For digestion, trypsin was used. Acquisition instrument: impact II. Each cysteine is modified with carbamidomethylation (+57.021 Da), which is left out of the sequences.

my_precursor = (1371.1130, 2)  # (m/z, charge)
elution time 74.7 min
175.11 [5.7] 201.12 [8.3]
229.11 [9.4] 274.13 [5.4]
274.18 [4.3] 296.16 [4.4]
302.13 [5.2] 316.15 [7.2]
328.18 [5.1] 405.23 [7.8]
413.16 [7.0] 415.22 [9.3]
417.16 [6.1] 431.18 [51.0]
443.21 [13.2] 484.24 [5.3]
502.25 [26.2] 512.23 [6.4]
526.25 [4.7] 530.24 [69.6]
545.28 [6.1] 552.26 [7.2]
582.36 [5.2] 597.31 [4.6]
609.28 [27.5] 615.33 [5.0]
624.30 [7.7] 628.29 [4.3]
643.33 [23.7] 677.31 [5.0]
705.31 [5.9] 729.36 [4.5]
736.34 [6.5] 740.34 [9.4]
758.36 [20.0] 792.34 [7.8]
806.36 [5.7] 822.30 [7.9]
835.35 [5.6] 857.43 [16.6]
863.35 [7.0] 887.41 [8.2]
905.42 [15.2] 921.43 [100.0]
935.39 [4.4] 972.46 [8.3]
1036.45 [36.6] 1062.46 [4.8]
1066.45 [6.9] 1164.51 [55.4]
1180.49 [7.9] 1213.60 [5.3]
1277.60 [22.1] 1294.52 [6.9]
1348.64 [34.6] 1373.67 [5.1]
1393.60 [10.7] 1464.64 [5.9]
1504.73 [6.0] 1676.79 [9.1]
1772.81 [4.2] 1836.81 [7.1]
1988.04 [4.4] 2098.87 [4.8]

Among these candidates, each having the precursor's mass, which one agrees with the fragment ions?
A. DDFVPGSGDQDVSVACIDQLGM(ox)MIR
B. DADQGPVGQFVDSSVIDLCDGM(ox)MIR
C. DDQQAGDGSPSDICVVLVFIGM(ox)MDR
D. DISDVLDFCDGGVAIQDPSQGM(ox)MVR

Candidate D, DISDVLDFCDGGVAIQDPSQGM(ox)MVR. Ion matches (b and y): 0 for A, 0 for B, 0 for C and 24 for D.

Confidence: 0.90
Runners-up: DISDVLDFCDGGVAIQDPSQGMM(ox)VR (0.10)
Identified fragments (first sequence): 201.12 a2 | 229.11 b2 | 274.18 y2 | 302.13 int SDV | 316.15 b3 | 405.23 y3 | 413.16 b4-H2O | 415.22 int ISDV | 431.18 b4 | 443.21 int DVLD | 502.25 a5 | 512.23 b5-H2O | 530.24 b5 | 552.26 y4 | 609.28 y5 | 615.33 a6 | 643.33 b6 | 740.34 b7-H2O | 758.36 b7 | 806.36 y7-H2O | 857.43 y8-CH4SO | 887.41 b8-H2O | 905.42 b8 | 921.43 y8 | 1036.45 y9 | 1164.51 y10 | 1180.49 b10 | 1213.60 y11-CH4SO | 1277.60 y11 | 1294.52 b12 | 1348.64 y12 | 1393.60 b13 | 1464.64 b14 | 1504.73 y14 | 1676.79 y16 | 1772.81 y17-CH4SO | 1836.81 y17 | 2098.87 y19